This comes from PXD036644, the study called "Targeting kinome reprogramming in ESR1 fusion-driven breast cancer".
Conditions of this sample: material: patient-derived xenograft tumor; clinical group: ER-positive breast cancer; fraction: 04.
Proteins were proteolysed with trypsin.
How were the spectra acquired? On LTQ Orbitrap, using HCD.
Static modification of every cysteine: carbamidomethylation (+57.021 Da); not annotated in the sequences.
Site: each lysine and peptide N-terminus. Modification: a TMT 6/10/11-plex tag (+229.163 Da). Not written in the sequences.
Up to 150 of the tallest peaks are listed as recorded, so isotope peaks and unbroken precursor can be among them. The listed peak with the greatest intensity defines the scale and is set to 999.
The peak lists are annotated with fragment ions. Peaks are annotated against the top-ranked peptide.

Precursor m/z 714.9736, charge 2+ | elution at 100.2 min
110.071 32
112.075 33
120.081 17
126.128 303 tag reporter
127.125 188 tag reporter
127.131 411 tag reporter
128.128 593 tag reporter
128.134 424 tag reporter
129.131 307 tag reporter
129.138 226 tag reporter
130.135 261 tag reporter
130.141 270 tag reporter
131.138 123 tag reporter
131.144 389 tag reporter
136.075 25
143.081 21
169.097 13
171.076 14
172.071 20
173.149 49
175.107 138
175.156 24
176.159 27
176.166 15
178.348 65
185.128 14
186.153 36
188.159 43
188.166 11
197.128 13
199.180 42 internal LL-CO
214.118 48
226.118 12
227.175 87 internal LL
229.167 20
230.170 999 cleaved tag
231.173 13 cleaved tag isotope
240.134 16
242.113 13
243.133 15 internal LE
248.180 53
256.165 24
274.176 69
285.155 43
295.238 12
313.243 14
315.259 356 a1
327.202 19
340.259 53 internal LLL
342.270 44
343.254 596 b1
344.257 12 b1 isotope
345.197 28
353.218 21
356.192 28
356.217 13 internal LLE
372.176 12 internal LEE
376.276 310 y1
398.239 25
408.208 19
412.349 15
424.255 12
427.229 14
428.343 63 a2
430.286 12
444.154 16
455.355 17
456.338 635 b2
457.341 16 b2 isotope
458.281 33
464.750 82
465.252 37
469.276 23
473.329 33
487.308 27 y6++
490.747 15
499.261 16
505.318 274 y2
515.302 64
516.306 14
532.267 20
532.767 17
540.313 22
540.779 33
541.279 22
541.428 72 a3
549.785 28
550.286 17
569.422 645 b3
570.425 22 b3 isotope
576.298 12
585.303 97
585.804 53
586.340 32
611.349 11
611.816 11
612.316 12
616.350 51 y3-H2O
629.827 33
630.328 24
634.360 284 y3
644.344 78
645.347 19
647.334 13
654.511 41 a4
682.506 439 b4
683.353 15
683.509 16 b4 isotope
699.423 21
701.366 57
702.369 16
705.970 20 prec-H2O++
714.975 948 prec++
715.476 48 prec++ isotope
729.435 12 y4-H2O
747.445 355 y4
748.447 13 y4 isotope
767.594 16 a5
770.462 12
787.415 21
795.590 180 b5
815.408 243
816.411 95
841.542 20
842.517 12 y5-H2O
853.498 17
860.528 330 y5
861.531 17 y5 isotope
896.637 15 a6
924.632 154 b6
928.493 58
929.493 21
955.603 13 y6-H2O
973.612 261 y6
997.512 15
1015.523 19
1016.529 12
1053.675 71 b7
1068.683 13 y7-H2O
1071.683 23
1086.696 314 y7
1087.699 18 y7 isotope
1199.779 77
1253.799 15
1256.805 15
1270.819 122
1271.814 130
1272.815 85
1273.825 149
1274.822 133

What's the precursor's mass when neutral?
With 1.00728 as the proton mass, (m/z − 1.00728) × 2 = 1427.933 Da.

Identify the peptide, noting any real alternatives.
#1 ILLLLEEK [high]

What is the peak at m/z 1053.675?
m/z 1053.675, ion b7, the first 7 residues (ILLLLEE), charge 1+.

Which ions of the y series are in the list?
y1, y2, y3, y4, y5, y6 and y7.

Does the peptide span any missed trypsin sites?
None present.

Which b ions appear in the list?
b1, b2, b3, b4, b5, b6 and b7.